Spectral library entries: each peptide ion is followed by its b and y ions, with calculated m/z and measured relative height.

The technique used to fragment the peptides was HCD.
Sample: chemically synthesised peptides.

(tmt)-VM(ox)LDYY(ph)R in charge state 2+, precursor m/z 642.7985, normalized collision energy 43
1) 175.12(80) y1
2) 329.24(53) b1
3) 418.15(11) y2
4) 476.27(9) b2
5) 581.21(100) y3
6) 589.36(2) b3
7) 696.24(11) y4
8) 704.39(10) b4
9) 809.32(11) y5
10) 867.45(2) b5

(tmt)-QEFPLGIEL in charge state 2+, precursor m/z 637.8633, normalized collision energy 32
1) 132.10(6) y1
2) 261.14(9) y2
3) 358.23(4) b1
4) 487.27(16) b2
5) 634.34(57) b3
6) 641.39(3) y6
7) 731.39(5) b4
8) 844.48(25) b5
9) 901.50(100) b6
10) 1014.58(31) b7
11) 1143.62(5) b8

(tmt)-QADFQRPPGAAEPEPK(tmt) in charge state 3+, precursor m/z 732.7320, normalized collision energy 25
1) 237.17(2) y2++
2) 350.22(12) y4++
3) 358.23(28) b1
4) 376.28(6) y1
5) 429.27(9) b2
6) 473.33(100) y2
7) 488.26(64) b6++
8) 536.79(3) b7++
9) 544.29(87) b3
10) 602.37(4) y3
11) 611.34(38) y10++
12) 649.35(4) b10++
13) 684.86(8) b11++
14) 689.39(7) y11++
15) 691.36(7) b4
16) 699.42(80) y4
17) 749.39(94) b12++
18) 753.42(4) y12++
19) 819.42(8) b5
20) 826.95(81) y13++
21) 828.47(20) y5
22) 862.43(55) b14++
23) 884.46(10) y14++
24) 899.50(3) y6
25) 919.98(28) y15++
26) 1027.56(2) y8
27) 1124.61(3) y9
28) 1221.67(14) y10
29) 1497.76(5) b12

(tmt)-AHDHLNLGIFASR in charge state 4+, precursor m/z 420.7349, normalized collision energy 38
1) 175.12(26) y1
2) 219.64(2) b2++
3) 240.63(7) y4++
4) 262.15(23) y2
5) 277.15(4) b3++
6) 301.21(6) b1
7) 306.50(7) b6+++
8) 333.19(64) y3
9) 345.68(100) b4++
10) 402.22(30) b5++
11) 438.27(8) b2
12) 459.24(89) b6++
13) 480.26(61) y4
14) 515.79(9) b7++
15) 544.30(24) b8++
16) 553.29(33) b3
17) 593.34(5) y5
18) 650.36(2) y6
19) 690.35(11) b4
20) 803.44(1) b5

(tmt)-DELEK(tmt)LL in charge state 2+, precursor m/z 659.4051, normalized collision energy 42
1) 345.20(82) b1
2) 474.24(100) b2
3) 487.31(8) y6++
4) 537.32(59) b5++
5) 587.32(61) b3
6) 593.86(25) b6++
7) 602.44(43) y3
8) 716.37(85) b4
9) 731.49(31) y4
10) 973.61(19) y6

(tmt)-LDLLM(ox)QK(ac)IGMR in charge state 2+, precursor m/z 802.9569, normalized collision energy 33
1) 175.12(29) y1
2) 306.16(4) y2
3) 343.25(43) b1
4) 363.18(18) y3
5) 458.28(100) b2
6) 476.26(9) y4
7) 565.33(14) b7++
8) 571.37(24) b3
9) 646.37(5) y5
10) 684.45(27) b4
11) 774.43(14) y6
12) 831.48(4) b5
13) 921.46(6) y7
14) 959.54(4) b6
15) 1034.55(3) y8
16) 1129.65(4) b7
17) 1147.63(11) y9
18) 1262.66(8) y10